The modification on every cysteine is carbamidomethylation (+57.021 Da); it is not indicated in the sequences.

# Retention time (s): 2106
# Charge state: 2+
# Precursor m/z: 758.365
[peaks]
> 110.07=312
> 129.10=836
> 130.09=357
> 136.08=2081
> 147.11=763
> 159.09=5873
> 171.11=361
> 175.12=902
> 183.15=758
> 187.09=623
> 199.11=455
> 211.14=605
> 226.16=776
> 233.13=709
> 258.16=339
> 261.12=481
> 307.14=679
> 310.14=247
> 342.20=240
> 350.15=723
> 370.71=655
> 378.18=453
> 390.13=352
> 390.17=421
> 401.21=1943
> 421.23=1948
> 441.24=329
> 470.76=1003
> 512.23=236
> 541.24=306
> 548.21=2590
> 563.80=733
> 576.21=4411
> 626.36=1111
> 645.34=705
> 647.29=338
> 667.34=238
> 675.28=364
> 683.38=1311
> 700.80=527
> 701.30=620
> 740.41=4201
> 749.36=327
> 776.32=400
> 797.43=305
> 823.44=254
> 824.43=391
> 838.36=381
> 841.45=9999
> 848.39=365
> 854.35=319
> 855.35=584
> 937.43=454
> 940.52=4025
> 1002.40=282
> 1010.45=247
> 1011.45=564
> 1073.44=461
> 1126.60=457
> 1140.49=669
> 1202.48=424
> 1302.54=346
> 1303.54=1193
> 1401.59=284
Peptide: (-17.03)-QDYWVTGGPKPER, high
Calculated monoisotopic mass: 1514.7154 Da; Intensity explained: 73%; Bond coverage: 9 of 12; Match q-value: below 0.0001; Measured neutral mass: 1514.715 Da; Order taken from the database: Q1-D2, P9-K10, P11-E12
Annotated peaks: imm Y (136.08), imm W (159.09), y1 (175.12), int(PK) (226.16), y6^2 (342.20), int(YW) (350.15), y7^2 (370.71), b3 (390.13), y3 (401.21), y8^2 (421.23), y9^2 (470.76), a4 (548.21), y10^2 (563.80), b4 (576.21), y5 (626.36), y11^2 (645.34), b5 (675.28), y6 (683.38), y7 (740.41), p-H2O^2 (749.36), b6 (776.32), y8-H2O (823.44), y8-NH3 (824.43), y8 (841.45), y9 (940.52), y10 (1126.60)

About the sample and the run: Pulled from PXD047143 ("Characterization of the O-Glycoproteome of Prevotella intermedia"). Sampled organism(s): Prevotella intermedia ATCC 25611 = DSM 20706. Recorded for this sample: strain: ATCC 25611. The protein sample was treated with trypsin for digestion. The experiment used Orbitrap Fusion Lumos as its mass spectrometer.